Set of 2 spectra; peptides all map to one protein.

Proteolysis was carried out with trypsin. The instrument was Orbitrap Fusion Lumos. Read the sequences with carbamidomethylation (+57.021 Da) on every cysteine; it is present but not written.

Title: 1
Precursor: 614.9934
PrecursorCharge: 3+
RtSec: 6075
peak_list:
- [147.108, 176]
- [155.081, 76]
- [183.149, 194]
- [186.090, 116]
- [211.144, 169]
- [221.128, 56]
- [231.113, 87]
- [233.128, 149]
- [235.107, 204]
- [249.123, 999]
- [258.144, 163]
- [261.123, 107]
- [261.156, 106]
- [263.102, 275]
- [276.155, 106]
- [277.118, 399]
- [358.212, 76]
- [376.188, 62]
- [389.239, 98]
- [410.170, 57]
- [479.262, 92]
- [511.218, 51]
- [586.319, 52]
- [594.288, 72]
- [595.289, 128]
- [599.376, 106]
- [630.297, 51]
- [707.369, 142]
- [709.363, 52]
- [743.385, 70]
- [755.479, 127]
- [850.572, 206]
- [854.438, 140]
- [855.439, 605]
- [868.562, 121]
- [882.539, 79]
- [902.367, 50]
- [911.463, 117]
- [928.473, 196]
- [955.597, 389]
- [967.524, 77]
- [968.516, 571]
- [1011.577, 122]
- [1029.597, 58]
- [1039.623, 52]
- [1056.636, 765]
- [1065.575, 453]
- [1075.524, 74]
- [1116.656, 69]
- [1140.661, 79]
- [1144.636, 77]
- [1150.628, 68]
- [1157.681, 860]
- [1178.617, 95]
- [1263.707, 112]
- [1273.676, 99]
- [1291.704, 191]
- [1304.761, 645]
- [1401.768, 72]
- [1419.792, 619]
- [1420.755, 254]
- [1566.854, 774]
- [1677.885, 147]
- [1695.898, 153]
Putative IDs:
- FEFDFTTSLRPILEK [99%]
Fragment matches:
276.155  y2
389.239  y3
599.376  y5
755.479  y6
868.562  y7
955.597  y8
1056.636  y9
1157.681  y10
1304.761  y11
1419.792  y12
1566.854  y13
1695.898  y14
277.118  b2
258.144  y2-H2O
1039.623  y9-NH3
1140.661  y10-NH3
1401.768  y12-H2O
1677.885  y14-H2O
249.123  a2
183.149  internal PI-CO
211.144  internal PI
235.107  internal FD-CO
263.102  internal FD
410.170  internal FDF
511.218  internal FDFT
Likely interfering peptide: YPLFLDFANK (2+, m/z 614.32): b2 261.123, y2 261.156, y4 479.262, y5 594.288, y6 707.369, y7 854.438, y8 967.524

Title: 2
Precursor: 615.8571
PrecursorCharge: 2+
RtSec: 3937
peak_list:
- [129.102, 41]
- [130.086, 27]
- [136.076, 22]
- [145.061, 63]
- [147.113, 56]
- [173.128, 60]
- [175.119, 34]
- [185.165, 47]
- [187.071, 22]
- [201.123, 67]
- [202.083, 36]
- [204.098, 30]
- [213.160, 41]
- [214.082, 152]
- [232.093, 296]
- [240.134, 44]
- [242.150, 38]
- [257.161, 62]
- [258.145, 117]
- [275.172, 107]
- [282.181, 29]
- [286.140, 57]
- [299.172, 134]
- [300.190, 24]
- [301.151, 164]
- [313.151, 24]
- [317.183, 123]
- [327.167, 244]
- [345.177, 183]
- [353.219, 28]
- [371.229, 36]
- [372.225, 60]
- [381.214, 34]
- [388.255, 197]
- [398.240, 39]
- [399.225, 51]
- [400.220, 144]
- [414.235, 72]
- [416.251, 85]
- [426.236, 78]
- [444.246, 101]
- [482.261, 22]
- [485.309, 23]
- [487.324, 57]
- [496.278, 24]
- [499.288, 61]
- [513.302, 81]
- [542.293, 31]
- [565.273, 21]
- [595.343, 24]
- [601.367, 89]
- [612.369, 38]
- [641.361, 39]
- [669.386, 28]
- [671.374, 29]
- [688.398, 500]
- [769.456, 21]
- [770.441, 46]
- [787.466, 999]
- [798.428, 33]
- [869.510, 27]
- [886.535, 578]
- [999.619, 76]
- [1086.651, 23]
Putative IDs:
- SGSLVVSNVLQK [99%]
Fragment matches:
147.113  y1
275.172  y2
388.255  y3
487.324  y4
601.367  y5
688.398  y6
787.466  y7
886.535  y8
999.619  y9
1086.651  y10
145.061  b2
232.093  b3
345.177  b4
444.246  b5
129.102  y1-H2O
130.086  y1-NH3
257.161  y2-H2O
258.145  y2-NH3
371.229  y3-NH3
671.374  y6-NH3
769.456  y7-H2O
770.441  y7-NH3
869.510  y8-NH3
214.082  b3-H2O
327.167  b4-H2O
426.236  b5-H2O
204.098  a3
317.183  a4
416.251  a5
173.128  internal SL-CO
185.165  internal LV-CO
201.123  internal SL
202.083  internal SN
213.160  internal LV
242.150  internal LQ
282.181  internal SLV-H2O
300.190  internal SLV
301.151  internal VSN
400.220  internal VVSN
414.235  internal SNVL

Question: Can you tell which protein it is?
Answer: Serpin domain-containing protein (g.31304, A0A1B6FDQ0, Cuerna arida).

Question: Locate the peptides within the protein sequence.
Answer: FEFDFTTSLRPILEK (133-147), SGSLVVSNVLQK (168-179).

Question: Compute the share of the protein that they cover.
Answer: 27 of 720 residues (4%).